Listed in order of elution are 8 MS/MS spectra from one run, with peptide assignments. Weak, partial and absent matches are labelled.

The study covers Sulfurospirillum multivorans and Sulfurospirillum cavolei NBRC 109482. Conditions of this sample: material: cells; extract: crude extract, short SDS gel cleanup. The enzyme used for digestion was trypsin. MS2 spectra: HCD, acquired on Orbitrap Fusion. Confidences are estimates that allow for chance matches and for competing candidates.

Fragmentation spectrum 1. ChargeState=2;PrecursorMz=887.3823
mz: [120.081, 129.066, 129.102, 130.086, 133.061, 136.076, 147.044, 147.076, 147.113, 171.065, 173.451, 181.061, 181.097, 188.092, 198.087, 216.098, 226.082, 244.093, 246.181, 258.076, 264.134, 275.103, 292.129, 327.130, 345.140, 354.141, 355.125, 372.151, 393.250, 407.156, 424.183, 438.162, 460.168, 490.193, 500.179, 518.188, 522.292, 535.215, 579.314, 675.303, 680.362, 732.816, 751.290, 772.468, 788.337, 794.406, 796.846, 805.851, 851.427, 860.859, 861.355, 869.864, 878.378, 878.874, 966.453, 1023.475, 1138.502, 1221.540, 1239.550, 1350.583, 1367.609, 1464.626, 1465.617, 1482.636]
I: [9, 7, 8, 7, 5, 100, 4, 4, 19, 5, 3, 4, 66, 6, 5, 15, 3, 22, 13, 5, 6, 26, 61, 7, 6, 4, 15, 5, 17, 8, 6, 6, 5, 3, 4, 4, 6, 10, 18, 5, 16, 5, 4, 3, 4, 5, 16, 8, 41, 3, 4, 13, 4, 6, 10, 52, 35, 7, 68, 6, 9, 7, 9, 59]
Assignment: YQN(+0.98)QTDGDGNTGEFVK 0.99
Theoretical neutral mass: 1772.7489 Da
Order not shown by the fragments: none
Peak annotations: 120.081 -> immonium F, 129.102 -> y1-H2O, 130.086 -> y1-NH3, 136.076 -> immonium Y, 147.113 -> y1, 198.087 -> internal NT-H2O, 216.098 -> internal NT, 244.093 -> internal QN(+0.98), 246.181 -> y2, 264.134 -> a2, 275.103 -> b2-NH3, 292.129 -> b2, 327.130 -> internal N(+0.98)QT-H2O, 345.140 -> internal N(+0.98)QT, 372.151 -> internal QN(+0.98)Q, 393.250 -> y3, 407.156 -> b3, 460.168 -> internal N(+0.98)QTD, 518.188 -> b4-NH3, 522.292 -> y4, 535.215 -> b4, 579.314 -> y5, 675.303 -> y13-H2O++, 680.362 -> y6, 732.816 -> y14-H2O++, 751.290 -> b6, 794.406 -> y7, 796.846 -> y15-H2O++, 805.851 -> y15++, 851.427 -> y8, 878.378 -> precursor-H2O++, 878.874 -> precursor-NH3++, 966.453 -> y9, 1023.475 -> y10, 1138.502 -> y11, 1221.540 -> y12-H2O, 1239.550 -> y12, 1350.583 -> y13-NH3, 1367.609 -> y13, 1464.626 -> y14-H2O, 1465.617 -> y14-NH3, 1482.636 -> y14

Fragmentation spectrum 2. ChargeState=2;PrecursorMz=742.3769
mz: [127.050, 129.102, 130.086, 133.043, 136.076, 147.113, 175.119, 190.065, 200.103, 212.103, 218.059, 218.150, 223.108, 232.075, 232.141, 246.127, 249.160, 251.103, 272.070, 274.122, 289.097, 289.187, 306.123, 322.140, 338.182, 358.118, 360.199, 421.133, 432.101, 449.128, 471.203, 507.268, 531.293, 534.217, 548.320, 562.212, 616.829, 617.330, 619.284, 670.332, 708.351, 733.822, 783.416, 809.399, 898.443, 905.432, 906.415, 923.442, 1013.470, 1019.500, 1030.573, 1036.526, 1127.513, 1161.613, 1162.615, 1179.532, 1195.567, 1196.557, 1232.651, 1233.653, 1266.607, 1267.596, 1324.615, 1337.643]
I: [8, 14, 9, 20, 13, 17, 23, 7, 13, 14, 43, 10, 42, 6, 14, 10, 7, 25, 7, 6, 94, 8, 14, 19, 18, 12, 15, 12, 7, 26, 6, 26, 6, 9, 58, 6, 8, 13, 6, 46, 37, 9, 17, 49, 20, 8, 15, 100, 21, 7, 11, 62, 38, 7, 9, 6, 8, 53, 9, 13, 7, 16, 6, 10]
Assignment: not identified

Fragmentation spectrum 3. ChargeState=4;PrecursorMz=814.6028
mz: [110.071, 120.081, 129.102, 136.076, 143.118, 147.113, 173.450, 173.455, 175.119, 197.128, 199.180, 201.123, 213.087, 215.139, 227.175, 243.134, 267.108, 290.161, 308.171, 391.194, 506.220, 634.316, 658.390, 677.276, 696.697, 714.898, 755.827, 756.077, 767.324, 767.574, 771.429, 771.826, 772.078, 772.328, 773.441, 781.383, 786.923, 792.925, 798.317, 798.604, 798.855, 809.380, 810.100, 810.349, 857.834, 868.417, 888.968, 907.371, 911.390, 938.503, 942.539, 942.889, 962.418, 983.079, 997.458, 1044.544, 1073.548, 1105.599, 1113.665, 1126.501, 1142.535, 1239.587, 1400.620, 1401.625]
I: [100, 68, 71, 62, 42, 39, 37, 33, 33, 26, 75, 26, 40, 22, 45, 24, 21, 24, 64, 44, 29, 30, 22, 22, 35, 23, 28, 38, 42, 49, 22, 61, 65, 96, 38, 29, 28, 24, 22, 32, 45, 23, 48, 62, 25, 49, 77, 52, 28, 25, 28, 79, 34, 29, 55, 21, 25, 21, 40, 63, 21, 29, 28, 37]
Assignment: AVHTDAVDEHEEM(+15.99)DFAAMLEESFKDSER via the M+1 peak 0.75 / AVHTDAVDEH(+15.99)EEMDFAAMLEESFKDSER via the M+1 peak 0.25
Peak annotations, taking the likeliest candidate: 110.071 -> immonium H, 120.081 -> immonium F, 143.118 -> a2, 175.119 -> y1, 290.161 -> b3-H2O, 308.171 -> b3, 391.194 -> y3, 506.220 -> y4, 634.316 -> y5, 771.826 -> y26++++, 772.078 -> y26++++ iso1, 772.328 -> y26++++ iso2, 781.383 -> y6, 798.317 -> b14++, 809.380 -> b8, 810.100 -> precursor-NH3++++, 810.349 -> precursor-NH3++++ iso1, 868.417 -> y7, 907.371 -> b16++, 942.889 -> b17++, 983.079 -> y25+++, 997.458 -> y8, 1126.501 -> y9, 1239.587 -> y10

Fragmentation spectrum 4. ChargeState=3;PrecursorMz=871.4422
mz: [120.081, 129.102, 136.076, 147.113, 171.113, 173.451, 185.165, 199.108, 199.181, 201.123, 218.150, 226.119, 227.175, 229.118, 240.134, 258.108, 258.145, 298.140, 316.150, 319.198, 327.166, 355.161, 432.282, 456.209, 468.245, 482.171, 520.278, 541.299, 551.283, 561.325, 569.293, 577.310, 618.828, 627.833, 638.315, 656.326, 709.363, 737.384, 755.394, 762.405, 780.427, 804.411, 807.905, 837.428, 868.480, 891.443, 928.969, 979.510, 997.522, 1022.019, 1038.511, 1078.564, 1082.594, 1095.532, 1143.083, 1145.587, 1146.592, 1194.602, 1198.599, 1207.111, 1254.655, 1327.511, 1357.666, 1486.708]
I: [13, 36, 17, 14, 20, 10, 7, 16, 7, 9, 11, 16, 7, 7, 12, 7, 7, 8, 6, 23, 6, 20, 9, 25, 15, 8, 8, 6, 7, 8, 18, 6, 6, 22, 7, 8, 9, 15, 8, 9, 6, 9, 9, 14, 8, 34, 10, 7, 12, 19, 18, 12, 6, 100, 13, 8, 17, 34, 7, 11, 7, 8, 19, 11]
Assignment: TPQELSVLEKEYVGFSNEEITAK via the M+1 peak 0.99
Theoretical neutral mass: 2610.3065 Da
Order not shown by the fragments: N17-E18
Peak annotations: 120.081 -> immonium F, 129.102 -> y1-H2O, 136.076 -> immonium Y, 147.113 -> y1, 171.113 -> a2, 199.108 -> b2, 201.123 -> y2-NH3, 218.150 -> y2, 226.119 -> internal PQ, 240.134 -> internal EK-H2O, 258.108 -> internal QE, 258.145 -> internal EK, 319.198 -> y3, 327.166 -> b3, 355.161 -> internal PQE, 432.282 -> y4, 456.209 -> b4, 468.245 -> internal PQEL, 520.278 -> internal KEYV, 541.299 -> a5, 551.283 -> b5-H2O, 561.325 -> y5, 569.293 -> b5, 618.828 -> b11-H2O++, 627.833 -> b11++, 638.315 -> b6-H2O, 656.326 -> b6, 709.363 -> b12++, 737.384 -> b7-H2O, 755.394 -> b7, 804.411 -> y7, 807.905 -> y14++, 837.428 -> y22+++, 868.480 -> b8, 891.443 -> y8, 928.969 -> y16++, 979.510 -> b9-H2O, 997.522 -> b9, 1022.019 -> y18++, 1038.511 -> y9, 1078.564 -> y19++, 1095.532 -> y10, 1143.083 -> y20++, 1194.602 -> y11, 1198.599 -> y21-NH3++, 1207.111 -> y21++, 1254.655 -> b11, 1357.666 -> y12, 1486.708 -> y13

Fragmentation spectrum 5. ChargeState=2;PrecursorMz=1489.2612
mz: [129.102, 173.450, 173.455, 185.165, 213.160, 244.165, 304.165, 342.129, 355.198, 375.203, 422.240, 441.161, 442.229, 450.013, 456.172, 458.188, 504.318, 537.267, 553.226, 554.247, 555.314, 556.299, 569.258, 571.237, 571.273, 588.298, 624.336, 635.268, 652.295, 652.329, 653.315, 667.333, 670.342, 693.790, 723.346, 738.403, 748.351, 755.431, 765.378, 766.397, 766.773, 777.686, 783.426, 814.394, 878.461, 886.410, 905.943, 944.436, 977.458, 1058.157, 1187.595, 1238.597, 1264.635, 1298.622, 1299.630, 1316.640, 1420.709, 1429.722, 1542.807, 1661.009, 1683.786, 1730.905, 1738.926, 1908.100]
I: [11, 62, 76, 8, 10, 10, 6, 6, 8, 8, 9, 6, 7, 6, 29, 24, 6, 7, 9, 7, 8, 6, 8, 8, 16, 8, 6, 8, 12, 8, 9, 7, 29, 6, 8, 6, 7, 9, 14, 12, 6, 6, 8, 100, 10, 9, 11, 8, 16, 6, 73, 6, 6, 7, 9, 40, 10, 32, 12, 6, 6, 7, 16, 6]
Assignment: IVLNDDLPDENPVIIEPLYPENTEPK via the M+1 peak 0.99
Theoretical neutral mass: 2975.5015 Da
Order not shown by the fragments: I1-V2, L3-D5, P8-N11, P12-V13, P17-L18, P20-E21, N22-E24, P25-K26
Peak annotations: 129.102 -> y1-H2O, 185.165 -> a2, 213.160 -> b2, 244.165 -> y2, 342.129 -> internal PDE, 355.198 -> y3-H2O, 442.229 -> internal VLND, 456.172 -> internal PDEN, 458.188 -> internal LNDD, 553.226 -> internal PDENP, 555.314 -> b5, 571.237 -> internal PENTE, 571.273 -> y5-NH3, 588.298 -> y5, 652.295 -> internal PDENPV, 652.329 -> b6-H2O, 653.315 -> b6-NH3, 670.342 -> b6, 755.431 -> a7, 766.397 -> b7-NH3, 783.426 -> b7, 814.394 -> y7, 977.458 -> y8, 1187.595 -> y10, 1238.597 -> b11, 1298.622 -> y11-H2O, 1299.630 -> y11-H2O iso1, 1316.640 -> y11, 1429.722 -> y12, 1542.807 -> y13, 1738.926 -> y15

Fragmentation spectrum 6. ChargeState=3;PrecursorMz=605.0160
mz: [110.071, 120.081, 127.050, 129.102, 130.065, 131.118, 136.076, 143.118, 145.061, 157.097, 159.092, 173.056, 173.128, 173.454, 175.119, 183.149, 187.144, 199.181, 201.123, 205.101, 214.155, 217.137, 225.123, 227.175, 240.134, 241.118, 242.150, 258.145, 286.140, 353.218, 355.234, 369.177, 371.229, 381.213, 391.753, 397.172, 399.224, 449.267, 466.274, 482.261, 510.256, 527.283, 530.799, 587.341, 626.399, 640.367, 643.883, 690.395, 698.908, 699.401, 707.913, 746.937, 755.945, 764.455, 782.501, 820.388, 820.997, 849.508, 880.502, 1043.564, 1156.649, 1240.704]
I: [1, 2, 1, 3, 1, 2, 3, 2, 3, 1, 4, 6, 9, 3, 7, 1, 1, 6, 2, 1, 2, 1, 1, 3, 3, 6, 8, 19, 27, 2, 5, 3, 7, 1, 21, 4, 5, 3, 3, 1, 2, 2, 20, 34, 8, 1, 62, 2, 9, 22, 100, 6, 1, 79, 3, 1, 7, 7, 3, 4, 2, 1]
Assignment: N(+0.98)GLLQLLYDRPIQLR 0.99
Theoretical neutral mass: 1812.0258 Da
Order not shown by the fragments: P11-L14
Peak annotations: 136.076 -> immonium Y, 145.061 -> a2, 173.056 -> b2, 175.119 -> y1, 199.181 -> internal LL-CO, 214.155 -> internal LQ-CO, 227.175 -> internal LL, 242.150 -> internal LQ, 258.145 -> a3, 286.140 -> b3, 355.234 -> internal LLQ, 371.229 -> a4, 381.213 -> b4-H2O, 391.753 -> y6++, 399.224 -> b4, 449.267 -> y7++, 510.256 -> b5-NH3, 527.283 -> b5, 530.799 -> y8++, 587.341 -> y9++, 626.399 -> y5, 640.367 -> b6, 643.883 -> y10++, 690.395 -> b12-H2O++, 698.908 -> y11-H2O++, 707.913 -> y11++, 755.945 -> y12-NH3++, 764.455 -> y12++, 782.501 -> y6, 820.997 -> y13++, 849.508 -> y14++, 880.502 -> y7-NH3, 1043.564 -> y8-NH3, 1156.649 -> y9-NH3

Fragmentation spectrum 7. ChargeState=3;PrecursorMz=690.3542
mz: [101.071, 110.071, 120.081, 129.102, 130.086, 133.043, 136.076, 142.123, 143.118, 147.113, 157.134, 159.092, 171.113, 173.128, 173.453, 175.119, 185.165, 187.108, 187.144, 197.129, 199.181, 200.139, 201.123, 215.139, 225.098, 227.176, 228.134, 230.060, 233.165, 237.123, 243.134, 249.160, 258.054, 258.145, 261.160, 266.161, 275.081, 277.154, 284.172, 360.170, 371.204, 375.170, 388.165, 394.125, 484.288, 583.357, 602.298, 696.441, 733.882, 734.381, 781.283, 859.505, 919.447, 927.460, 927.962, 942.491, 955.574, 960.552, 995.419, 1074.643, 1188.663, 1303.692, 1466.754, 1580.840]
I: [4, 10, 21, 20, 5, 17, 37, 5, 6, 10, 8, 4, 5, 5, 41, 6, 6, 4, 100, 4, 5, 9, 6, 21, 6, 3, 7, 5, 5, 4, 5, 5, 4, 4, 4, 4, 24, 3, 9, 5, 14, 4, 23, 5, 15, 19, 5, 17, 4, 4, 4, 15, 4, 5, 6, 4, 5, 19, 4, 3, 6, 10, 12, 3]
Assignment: TIC(+57.02)NLYDDLTYLVLSHK via the M+1 peak 0.99
Theoretical neutral mass: 2067.0347 Da
Order not shown by the fragments: T1-I2, N4-L5
Peak annotations: 110.071 -> immonium H, 129.102 -> y1-H2O, 130.086 -> y1-NH3, 133.043 -> immonium C(cam), 136.076 -> immonium Y, 147.113 -> y1, 173.128 -> internal LS-CO, 187.144 -> a2, 197.129 -> b2-H2O, 200.139 -> internal NL-CO, 201.123 -> internal LS, 215.139 -> b2, 225.098 -> internal SH, 228.134 -> internal NL, 249.160 -> internal LY-CO, 266.161 -> y2-H2O, 275.081 -> internal C(+57.02)N, 277.154 -> internal LY, 284.172 -> y2, 371.204 -> y3, 375.170 -> b3, 388.165 -> internal IC(+57.02)N, 394.125 -> internal YDD, 484.288 -> y4, 583.357 -> y5, 602.298 -> b5, 696.441 -> y6, 733.882 -> y12++, 734.381 -> y12++ iso1, 859.505 -> y7, 927.460 -> y15++, 927.962 -> y15++ iso1, 960.552 -> y8, 995.419 -> b8, 1188.663 -> y10, 1303.692 -> y11, 1466.754 -> y12

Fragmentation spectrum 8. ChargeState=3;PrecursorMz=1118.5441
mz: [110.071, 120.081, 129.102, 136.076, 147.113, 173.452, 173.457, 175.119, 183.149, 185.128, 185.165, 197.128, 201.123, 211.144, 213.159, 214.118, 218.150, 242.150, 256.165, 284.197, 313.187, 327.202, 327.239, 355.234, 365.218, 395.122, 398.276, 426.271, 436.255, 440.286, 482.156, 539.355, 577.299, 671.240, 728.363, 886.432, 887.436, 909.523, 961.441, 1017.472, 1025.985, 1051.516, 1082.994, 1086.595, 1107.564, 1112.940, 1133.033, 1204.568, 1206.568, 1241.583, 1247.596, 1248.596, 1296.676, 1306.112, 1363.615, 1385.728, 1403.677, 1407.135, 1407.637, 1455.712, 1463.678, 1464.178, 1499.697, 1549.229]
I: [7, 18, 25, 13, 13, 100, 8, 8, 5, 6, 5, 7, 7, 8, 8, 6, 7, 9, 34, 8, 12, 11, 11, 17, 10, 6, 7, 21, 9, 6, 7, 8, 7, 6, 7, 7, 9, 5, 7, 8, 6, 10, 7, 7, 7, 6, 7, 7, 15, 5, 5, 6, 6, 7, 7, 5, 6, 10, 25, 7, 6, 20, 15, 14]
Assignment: AAIVALSDEAFVDASVKENFEQMSAYEAFAK via the M+2 peak 0.98
Theoretical neutral mass: 3350.6017 Da
Order not shown by the fragments: A1-I3, A10-V12, D13-Q22, S24-A25, Y26-E27
Peak annotations: 120.081 -> immonium F, 129.102 -> y1-H2O, 136.076 -> immonium Y, 147.113 -> y1, 201.123 -> y2-NH3, 218.150 -> y2, 256.165 -> b3, 284.197 -> internal AIV, 327.239 -> a4, 355.234 -> b4, 365.218 -> y3, 398.276 -> a5, 426.271 -> b5, 436.255 -> y4, 539.355 -> b6, 728.363 -> y6, 886.432 -> y8, 887.436 -> y8 iso1, 1017.472 -> y9, 1082.994 -> y19++, 1241.583 -> y22++, 1306.112 -> y23++, 1363.615 -> y24++, 1407.135 -> y25++, 1407.637 -> y25++ iso1, 1463.678 -> y26++, 1464.178 -> y26++ iso1